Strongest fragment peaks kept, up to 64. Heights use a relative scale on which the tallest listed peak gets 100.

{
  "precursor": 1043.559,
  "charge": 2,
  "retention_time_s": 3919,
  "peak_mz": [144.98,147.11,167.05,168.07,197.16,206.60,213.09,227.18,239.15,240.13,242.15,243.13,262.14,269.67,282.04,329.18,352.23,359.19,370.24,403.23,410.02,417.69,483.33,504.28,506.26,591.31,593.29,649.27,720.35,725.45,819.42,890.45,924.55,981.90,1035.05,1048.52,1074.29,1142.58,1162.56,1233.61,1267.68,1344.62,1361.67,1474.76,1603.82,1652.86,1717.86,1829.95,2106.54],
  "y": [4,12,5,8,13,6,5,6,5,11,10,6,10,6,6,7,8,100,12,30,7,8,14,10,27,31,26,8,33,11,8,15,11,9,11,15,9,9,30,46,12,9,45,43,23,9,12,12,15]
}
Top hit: KQLLELQANSAAVESTGQAK, probability 99%
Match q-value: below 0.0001; From protein: Major vault protein (MEDL_1285, A0A8S3PSE1); Location: 695-714
Explained peaks: y1+ (147.11), internal-LL (227.18), b2-H2O+ (239.15), b2-NH3+ (240.13), internal-QL (242.15), internal-LE (243.13), y3-NH3+ (329.18), b3-H2O+ (352.23), b3+ (370.24), y4+ (403.23), b4+ (483.33), y5+ (504.28), y6+ (591.31), y7+ (720.35), b6+ (725.45), y8+ (819.42), y9+ (890.45), b8+ (924.55), p-NH3++ (1035.05), y11+ (1048.52), y12+ (1162.56), y13+ (1233.61), b12+ (1267.68), y14-NH3+ (1344.62), y14+ (1361.67), y15+ (1474.76), y16+ (1603.82), y18+ (1829.95)

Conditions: The sample was sourced from Mytilus edulis. Experimental condition: material: digestive gland mitochondria; extract: phosphoprotein enrichment; treatment: hypoxia-reoxygenation (10 min anoxia, 15 min reoxygenation). Digestion enzyme: trypsin. Instrument used: Q Exactive.